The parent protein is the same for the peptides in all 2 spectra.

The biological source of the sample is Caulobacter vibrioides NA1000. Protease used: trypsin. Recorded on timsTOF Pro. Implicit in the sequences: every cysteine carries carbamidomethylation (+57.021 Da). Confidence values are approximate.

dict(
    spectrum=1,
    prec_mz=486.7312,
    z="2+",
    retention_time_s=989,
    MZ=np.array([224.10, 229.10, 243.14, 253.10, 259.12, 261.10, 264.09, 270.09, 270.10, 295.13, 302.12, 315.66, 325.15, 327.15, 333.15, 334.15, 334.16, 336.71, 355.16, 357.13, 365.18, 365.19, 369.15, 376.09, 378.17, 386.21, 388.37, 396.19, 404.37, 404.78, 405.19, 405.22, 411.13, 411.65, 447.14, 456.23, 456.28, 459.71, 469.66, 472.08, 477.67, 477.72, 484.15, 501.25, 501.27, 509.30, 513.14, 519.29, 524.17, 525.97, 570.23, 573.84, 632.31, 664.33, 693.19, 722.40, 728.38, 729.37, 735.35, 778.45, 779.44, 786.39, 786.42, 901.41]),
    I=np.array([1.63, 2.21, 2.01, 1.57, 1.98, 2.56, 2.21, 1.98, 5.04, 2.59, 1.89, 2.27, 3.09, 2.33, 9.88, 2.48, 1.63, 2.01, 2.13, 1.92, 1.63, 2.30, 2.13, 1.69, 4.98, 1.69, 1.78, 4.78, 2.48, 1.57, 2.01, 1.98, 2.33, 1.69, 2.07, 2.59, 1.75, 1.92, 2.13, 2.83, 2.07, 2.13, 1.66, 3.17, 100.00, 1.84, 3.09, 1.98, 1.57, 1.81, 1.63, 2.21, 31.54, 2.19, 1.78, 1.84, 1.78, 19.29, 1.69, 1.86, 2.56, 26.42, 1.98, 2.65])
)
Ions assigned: 501.27 y(4) | 632.31 y(5) | 729.37 y(6) | 365.19 y(6)^2 | 786.39 y(7) | 901.41 y(8) | 477.72 parent-H2O^2 | 229.10 PM internal | 270.10 DGP internal
ID: ADGPMPQTR (0.99)

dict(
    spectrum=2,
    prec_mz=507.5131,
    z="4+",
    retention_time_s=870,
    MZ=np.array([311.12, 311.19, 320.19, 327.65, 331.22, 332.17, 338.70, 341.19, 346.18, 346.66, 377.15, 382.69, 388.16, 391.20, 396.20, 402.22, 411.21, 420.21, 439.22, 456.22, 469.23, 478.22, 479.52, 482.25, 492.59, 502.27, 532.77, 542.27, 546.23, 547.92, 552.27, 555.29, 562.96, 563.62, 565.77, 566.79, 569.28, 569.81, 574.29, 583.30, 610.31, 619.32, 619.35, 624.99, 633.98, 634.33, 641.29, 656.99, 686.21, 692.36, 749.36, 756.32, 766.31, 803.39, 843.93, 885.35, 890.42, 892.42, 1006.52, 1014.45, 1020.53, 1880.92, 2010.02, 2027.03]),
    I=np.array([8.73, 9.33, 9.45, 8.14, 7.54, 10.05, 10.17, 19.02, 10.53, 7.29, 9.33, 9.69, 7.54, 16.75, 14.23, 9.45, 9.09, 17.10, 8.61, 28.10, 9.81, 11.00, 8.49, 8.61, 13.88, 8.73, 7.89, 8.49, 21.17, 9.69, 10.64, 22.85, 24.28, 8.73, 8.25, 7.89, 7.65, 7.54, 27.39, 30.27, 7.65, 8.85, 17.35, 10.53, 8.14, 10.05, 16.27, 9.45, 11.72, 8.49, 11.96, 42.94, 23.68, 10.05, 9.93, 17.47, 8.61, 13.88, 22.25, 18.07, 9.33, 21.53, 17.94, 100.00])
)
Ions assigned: 341.19 y(3) | 456.22 y(4) | 555.29 y(5) | 692.36 y(6) | 749.36 y(7) | 482.25 y(9)^2 | 1020.53 y(10) | 411.21 y(15)^4 | 532.77 b(9)^2 | 583.30 b(10)^2 | 843.93 b(15)^2 | 562.96 b(15)^3 | 1880.92 b(17) | 574.29 b(10)-H2O^2 | 2027.03 parent | 388.16 CNI internal
ID: RTKPHCNIGTIGHVDHGK (0.99)

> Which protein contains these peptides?
Elongation factor Tu (tufA, Q99QM0).

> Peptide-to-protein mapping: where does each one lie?
RTKPHCNIGTIGHVDHGK (8-25), ADGPMPQTR (109-117).

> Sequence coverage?
27 of 396 residues covered (7%).